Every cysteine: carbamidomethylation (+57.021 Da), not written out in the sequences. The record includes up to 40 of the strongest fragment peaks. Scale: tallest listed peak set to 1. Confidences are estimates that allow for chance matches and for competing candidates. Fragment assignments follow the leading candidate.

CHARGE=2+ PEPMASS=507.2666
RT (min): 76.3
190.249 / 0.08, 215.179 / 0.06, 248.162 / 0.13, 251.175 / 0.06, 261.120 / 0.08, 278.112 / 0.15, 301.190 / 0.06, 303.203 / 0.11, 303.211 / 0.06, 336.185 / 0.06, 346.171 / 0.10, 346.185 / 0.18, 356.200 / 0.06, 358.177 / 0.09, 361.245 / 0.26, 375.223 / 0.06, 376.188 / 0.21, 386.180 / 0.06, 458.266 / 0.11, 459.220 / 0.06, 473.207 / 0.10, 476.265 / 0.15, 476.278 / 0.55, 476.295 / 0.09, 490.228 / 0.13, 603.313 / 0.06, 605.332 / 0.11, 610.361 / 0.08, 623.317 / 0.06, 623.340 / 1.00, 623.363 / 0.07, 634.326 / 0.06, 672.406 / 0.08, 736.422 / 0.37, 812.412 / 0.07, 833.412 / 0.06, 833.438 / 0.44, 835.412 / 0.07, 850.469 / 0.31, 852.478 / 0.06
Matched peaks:
m/z 248.162: y2
m/z 361.245: y3
m/z 476.278: y4
m/z 623.340: y5
m/z 736.422: y6
m/z 850.469: y7
m/z 278.112: b2
m/z 458.266: y4-H2O
m/z 605.332: y5-H2O
m/z 833.438: y7-NH3
m/z 376.188: internal IFD
m/z 490.228: internal NIFD
Candidate: YNIFDLTK (confidence 99%)
Molecular formula: C48H72N10O14
Theoretical neutral mass: 1012.5229 Da
Mass error: -4.2 ppm
Matched intensity: 63%
Bonds covered: 6 of 7
Protein match: Catalase (cta1, P55306)
Location: 280-287
Protein's organism: Schizosaccharomyces pombe
Order not shown by the fragments: T7-K8

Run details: Sample source (organism): Schizosaccharomyces pombe 927. Sample conditions: material: mitochondria; extract: anti-cMyc immunoprecipitate. Protein cleavage by trypsin. The spectra were recorded on timsTOF Pro.